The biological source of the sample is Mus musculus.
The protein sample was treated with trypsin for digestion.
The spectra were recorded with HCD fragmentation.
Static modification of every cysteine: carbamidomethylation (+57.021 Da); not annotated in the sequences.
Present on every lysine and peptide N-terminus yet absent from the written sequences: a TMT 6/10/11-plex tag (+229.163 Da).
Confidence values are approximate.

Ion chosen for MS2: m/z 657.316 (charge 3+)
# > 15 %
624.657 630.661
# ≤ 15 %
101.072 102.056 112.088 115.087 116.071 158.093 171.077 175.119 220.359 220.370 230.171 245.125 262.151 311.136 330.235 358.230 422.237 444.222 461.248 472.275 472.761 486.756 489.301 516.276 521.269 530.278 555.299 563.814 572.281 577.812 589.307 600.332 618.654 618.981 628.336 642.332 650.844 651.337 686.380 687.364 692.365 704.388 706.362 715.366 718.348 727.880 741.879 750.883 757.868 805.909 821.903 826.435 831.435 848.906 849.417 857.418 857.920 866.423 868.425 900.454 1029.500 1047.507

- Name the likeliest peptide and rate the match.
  {"QNQSRES[Phospho]LEQAQSR": 0.99}

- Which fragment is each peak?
  y1	175.119
y2	262.151
y4	461.248
y5	589.307
y6	718.348
y7	831.435
b1	358.230
b2	472.275
b3	600.332
b4	687.364
b5++	422.237
b6++	486.756
y1-NH3	158.093
y2-NH3	245.125
y4-NH3	444.222
y5-NH3	572.281
y8-H3PO4	900.454
y9-H3PO4	1029.500
y13-H3PO4++	757.868
b5-NH3	826.435
b7-H3PO4++	521.269
b8-H3PO4++	577.812
b9-H3PO4++	642.332
b10-H3PO4++	706.362
b11-H3PO4++	741.879
b12-H3PO4++	805.909
a1	330.235
prec-H3PO4+++	624.657
Imm-Q	101.072
Imm-E	102.056
Imm-R-NH3	112.088
whole tag	230.171